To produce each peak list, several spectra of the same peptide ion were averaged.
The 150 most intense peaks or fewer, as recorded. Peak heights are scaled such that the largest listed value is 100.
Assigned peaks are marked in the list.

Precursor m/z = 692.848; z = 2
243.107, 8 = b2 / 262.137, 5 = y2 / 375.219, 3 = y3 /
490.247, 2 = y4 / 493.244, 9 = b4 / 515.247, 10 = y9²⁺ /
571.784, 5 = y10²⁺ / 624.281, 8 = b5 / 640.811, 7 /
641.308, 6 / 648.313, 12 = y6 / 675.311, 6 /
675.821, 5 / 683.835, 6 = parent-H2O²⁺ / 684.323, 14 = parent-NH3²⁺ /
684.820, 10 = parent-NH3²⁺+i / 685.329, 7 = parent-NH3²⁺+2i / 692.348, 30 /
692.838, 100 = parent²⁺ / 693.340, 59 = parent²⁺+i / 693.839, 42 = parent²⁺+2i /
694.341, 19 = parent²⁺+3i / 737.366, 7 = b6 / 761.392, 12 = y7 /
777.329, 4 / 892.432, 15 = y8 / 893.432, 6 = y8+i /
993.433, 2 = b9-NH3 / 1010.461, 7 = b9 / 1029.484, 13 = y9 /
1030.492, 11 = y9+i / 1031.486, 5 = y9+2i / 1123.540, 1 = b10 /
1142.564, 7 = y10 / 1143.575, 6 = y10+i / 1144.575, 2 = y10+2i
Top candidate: NQIHMLSADLDK (0.99)
Modifications: none
Elemental formula: C58H97N17O20S
Intensity explained: 88%

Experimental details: This sample is of Zea mays origin. The peptide ions were fragmented by CID.